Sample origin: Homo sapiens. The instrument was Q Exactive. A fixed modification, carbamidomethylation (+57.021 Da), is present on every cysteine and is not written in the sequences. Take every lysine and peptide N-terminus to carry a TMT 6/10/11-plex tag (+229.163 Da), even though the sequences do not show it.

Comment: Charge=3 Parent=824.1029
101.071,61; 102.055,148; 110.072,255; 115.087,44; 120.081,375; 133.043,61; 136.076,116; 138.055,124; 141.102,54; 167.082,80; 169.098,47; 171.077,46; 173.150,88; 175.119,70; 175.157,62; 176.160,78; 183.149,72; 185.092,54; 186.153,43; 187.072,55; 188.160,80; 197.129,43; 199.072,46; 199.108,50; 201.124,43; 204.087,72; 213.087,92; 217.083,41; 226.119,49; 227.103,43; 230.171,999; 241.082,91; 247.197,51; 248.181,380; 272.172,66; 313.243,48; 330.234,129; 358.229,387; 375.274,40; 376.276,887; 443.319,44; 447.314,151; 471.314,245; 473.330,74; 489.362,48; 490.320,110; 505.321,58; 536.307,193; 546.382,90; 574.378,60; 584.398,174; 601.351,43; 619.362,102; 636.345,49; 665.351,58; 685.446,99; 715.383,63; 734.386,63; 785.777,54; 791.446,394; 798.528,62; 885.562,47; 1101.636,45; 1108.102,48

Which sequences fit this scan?
QLLTLSSELS[Phospho]QARDENK (confidence 90%); else QLLTLSS[Phospho]ELSQARDENK (confidence 5%)
Localization is not certain.

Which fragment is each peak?
| m/z | ion |
|---|---|
| 376.276 | y1 |
| 490.320 | y2 |
| 619.362 | y3 |
| 734.386 | y4 |
| 358.229 | b1 |
| 471.314 | b2 |
| 584.398 | b3 |
| 685.446 | b4 |
| 798.528 | b5 |
| 885.562 | b6 |
| 1101.636 | b8 |
| 601.351 | y3-H2O |
| 636.345 | y9-H3PO4^2+ |
| 330.234 | a1 |
| 443.319 | a2 |
| 791.446 | precursor-H3PO4^3+ |
| 101.071 | immonium Q |
| 102.055 | immonium E |
| 230.171 | intact tag |

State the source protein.
Ezrin (EZR, P15311), residues 530 to 546.

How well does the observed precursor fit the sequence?
Calculated m/z: 824.1033; error: -0.5 ppm.